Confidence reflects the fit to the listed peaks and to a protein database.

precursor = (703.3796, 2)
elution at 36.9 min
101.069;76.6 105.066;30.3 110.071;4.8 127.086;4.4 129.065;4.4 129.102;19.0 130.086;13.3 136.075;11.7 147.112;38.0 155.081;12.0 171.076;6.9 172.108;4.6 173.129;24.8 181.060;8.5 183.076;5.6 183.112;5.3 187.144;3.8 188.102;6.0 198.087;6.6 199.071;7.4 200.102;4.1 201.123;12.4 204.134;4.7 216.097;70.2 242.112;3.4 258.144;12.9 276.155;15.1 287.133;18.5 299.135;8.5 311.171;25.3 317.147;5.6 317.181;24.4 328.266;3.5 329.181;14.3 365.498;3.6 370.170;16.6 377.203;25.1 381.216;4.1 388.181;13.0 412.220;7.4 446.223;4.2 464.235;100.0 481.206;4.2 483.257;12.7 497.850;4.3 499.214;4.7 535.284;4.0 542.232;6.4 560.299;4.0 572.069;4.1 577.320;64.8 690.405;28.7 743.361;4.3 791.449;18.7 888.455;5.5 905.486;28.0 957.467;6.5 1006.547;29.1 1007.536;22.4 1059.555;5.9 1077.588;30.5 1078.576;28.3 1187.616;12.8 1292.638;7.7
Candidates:
* ISQATNTIISTEK - 99%
PTMs: none; Elemental formula: C59H104N16O23; Intensity explained: 66%; Backbone bonds with an ion: 11 of 12; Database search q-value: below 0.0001; Protein: AAA+ ATPase domain-containing protein (HMPREF9195_00777, A0AA87TGV9); Residues: 397-409; Observed mass: 1404.745 Da; Order not shown by the fragments: I1-S2
What each peak is: 129.102: y1-H2O, 130.086: y1-NH3, 147.112: y1, 172.108: internal QA-CO, 173.129: a2, 183.112: b2-H2O, 188.102: internal SQ-CO, 198.087: internal SQ-H2O, 200.102: internal QA, 201.123: b2, 216.097: internal SQ, 258.144: y2-H2O, 276.155: y2, 287.133: internal SQA, 299.135: internal TNT-H2O, 311.171: b3-H2O, 317.147: internal TNT, 329.181: b3, 377.203: y3, 388.181: internal SQAT, 446.223: y4-H2O, 464.235: y4, 483.257: b5-H2O, 560.299: y5-NH3, 577.320: y5, 690.405: y6, 791.449: y7, 905.486: y8, 1006.547: y9, 1059.555: y10-H2O, 1077.588: y10, 1187.616: y11-H2O

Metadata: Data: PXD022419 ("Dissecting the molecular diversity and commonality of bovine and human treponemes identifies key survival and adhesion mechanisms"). Experimental condition: material: cell pellet. enzyme=trypsin. The instrument in this experiment was Q Exactive.